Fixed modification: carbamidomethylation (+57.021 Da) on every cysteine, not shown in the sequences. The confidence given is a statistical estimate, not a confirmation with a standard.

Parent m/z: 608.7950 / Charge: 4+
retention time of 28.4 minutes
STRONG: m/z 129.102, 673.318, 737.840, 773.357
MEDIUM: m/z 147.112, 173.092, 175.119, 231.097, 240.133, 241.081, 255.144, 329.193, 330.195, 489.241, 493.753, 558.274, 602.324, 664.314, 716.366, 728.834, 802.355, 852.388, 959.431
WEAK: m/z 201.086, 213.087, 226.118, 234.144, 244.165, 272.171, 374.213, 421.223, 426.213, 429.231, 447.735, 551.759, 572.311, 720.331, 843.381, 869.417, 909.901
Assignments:
* 175.119 = y1 +R
* 272.171 = y2 +P
* 572.311 = y5 +QAT
* 429.231 = y7²⁺ +RE
* 493.753 = y8²⁺ +E
* 558.274 = y9²⁺ +E
* 673.318 = y11²⁺ +ET
* 737.840 = y12²⁺ +E
* 773.357 = y13²⁺ +A
* 852.388 = y15²⁺ +GT
* 909.901 = y16²⁺ +D
* 255.144 = y2-NH3
* 664.314 = y11-H2O²⁺
* 728.834 = y12-H2O²⁺
* 843.381 = y15-H2O²⁺
* 240.133 = b2-H2O
* 173.092 = internal TA
* 201.086 = internal AE
* 213.087 = internal ET-H2O
* 231.097 = internal ET
Proposed sequence: EKDKIDGTAEETEEREQATPR
Confidence: 0.99
Alternative assignments: n/a
Modified residues: none | Molecular formula: C98H162N30O42 | Monoisotopic mass: 2431.1463 Da | Error: +1.9 ppm | Intensity explained: 57% | Bonds covered: 11 of 20 | Order not fixed by the main ion series: E1-I5, G7-T8, E11-T12, R15-E16, Q17-T19

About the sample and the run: The sample was obtained from Homo sapiens. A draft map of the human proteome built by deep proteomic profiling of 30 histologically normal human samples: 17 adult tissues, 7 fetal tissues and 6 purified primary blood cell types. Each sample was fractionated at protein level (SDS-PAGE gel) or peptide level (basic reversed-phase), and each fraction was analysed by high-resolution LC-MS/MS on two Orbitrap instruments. The sample: clinical group: histologically normal; time: adult; material: CD8+ T cells; extract: basic reversed-phase peptide fractionation; method: basic reversed-phase fractionation, LTQ Orbitrap Elite; fraction: 10. Proteins were digested with trypsin. Fragmentation | HCD.